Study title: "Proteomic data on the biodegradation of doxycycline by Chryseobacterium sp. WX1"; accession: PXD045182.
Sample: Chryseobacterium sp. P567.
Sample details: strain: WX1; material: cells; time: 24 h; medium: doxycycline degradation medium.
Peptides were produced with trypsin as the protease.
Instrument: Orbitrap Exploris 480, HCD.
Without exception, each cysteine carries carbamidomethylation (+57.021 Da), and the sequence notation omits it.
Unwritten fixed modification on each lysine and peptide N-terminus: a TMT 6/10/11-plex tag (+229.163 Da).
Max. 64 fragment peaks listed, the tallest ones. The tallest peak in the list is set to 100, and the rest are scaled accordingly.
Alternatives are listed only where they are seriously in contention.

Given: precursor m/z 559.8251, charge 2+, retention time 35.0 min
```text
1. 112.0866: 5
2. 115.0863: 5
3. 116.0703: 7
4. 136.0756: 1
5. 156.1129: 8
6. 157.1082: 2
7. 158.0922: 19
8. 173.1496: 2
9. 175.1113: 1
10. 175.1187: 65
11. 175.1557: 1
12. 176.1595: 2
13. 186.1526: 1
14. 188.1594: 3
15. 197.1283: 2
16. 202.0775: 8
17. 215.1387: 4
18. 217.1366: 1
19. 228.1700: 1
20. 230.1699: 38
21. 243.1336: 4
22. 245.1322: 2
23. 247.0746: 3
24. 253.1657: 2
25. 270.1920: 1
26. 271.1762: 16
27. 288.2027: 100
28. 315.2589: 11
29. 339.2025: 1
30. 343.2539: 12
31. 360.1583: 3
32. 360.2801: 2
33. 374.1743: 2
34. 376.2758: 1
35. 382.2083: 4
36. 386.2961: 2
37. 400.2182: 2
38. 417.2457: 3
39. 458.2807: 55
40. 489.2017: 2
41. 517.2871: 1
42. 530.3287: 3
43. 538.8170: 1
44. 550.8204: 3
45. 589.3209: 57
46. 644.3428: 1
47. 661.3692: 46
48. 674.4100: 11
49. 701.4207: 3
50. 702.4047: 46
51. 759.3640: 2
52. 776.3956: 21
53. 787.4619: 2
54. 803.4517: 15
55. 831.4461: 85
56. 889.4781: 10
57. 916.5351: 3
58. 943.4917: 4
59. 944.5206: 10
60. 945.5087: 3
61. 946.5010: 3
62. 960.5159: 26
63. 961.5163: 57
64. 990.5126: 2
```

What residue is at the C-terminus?
Arginine (R)

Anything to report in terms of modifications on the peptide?
None to report.

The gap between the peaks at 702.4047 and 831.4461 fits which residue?
The match is glutamate (E): gap 129.0414, residue mass 129.0426.

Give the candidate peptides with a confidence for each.
IDMIELR, probability 99%

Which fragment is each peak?
175.1187: y1 | 288.2027: y2 | 417.2457: y3 | 530.3287: y4 | 661.3692: y5 | 776.3956: y6 | 343.2539: b1 | 458.2807: b2 | 589.3209: b3 | 702.4047: b4 | 831.4461: b5 | 157.1082: y1-H2O | 158.0922: y1-NH3 | 270.1920: y2-H2O | 271.1762: y2-NH3 | 400.2182: y3-NH3 | 644.3428: y5-NH3 | 759.3640: y6-NH3 | 315.2589: a1 | 674.4100: a4 | 803.4517: a5 | 550.8204: parent-H2O^2+ | 215.1387: internal-IE-CO | 217.1366: internal-MI-CO | 243.1336: internal-IE | 245.1322: internal-MI | 247.0746: internal-DM | 360.1583: internal-DMI | 374.1743: internal-MIE | 489.2017: internal-DMIE | 112.0866: imm(R-NH3) | 230.1699: cleaved tag

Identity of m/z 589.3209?
The peak at m/z 589.3209 is assigned to b3, which represents the first 3 residues (IDM), charge 1+.

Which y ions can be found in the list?
y1, y2, y3, y4, y5 and y6.